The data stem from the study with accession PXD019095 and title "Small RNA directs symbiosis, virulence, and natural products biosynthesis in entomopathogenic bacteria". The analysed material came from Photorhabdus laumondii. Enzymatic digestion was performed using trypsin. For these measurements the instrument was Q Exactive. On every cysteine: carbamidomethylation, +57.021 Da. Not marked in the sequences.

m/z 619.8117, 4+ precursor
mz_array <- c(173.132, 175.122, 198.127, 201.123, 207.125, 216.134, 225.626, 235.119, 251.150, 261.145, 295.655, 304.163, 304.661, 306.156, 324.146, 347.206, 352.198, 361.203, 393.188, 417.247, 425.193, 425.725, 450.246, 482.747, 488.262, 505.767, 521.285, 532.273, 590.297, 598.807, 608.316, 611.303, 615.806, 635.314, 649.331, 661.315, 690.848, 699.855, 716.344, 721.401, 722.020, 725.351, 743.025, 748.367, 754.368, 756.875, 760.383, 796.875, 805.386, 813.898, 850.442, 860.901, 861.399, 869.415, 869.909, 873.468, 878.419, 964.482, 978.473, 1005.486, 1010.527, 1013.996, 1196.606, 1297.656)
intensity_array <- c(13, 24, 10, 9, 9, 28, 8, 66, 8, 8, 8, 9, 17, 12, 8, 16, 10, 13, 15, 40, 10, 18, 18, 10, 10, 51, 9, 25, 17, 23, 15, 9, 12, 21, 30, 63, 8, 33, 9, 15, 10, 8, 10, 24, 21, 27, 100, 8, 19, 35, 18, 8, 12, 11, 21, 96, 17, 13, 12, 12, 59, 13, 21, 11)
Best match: SKPHASLENNTTWHLVEDIER
Posterior probability: 99%
PTMs: none | Calculated mass: 2475.2142 Da | Bond coverage: 18 of 20 | Protein: Proline iminopeptidase (pip, A0A6L9JPC1) | Protein's organism: Photorhabdus laumondii | Stretches of unproven order: S1-K2, E20-R21
Ions assigned:
m/z 173.132: internal SL-CO
m/z 201.123: internal SL
m/z 207.125: internal PH-CO
m/z 216.134: b2
m/z 225.626: b4^2+
m/z 235.119: internal PH
m/z 251.150: internal HL
m/z 261.145: b5^2+
m/z 295.655: b6-H2O^2+
m/z 304.163: y2
m/z 304.661: b6^2+
m/z 306.156: internal PHA
m/z 324.146: internal WH
m/z 352.198: b7-H2O^2+
m/z 361.203: b7^2+
m/z 393.188: internal PHAS
m/z 417.247: y3
m/z 425.193: internal TWH
m/z 425.725: b8^2+
m/z 450.246: b4
m/z 482.747: b9^2+
m/z 505.767: y8^2+
m/z 521.285: b5
m/z 532.273: y4
m/z 590.297: b11^2+
m/z 598.807: y9^2+
m/z 608.316: b6
m/z 635.314: internal PHASLE
m/z 649.331: y10^2+
m/z 661.315: y5
m/z 690.848: y11-H2O^2+
m/z 699.855: y11^2+
m/z 721.401: b7
m/z 722.020: y18^3+
m/z 748.367: y12-NH3^2+
m/z 754.368: y19^3+
m/z 756.875: y12^2+
m/z 760.383: y6
m/z 805.386: y13-NH3^2+
m/z 813.898: y13^2+
m/z 850.442: b8
m/z 869.415: y14-H2O^2+
m/z 869.909: y14-NH3^2+
m/z 873.468: y7
m/z 878.419: y14^2+
m/z 964.482: b9
m/z 978.473: y16^2+
m/z 1005.486: y17-NH3^2+
m/z 1010.527: y8
m/z 1013.996: y17^2+
m/z 1196.606: y9
m/z 1297.656: y10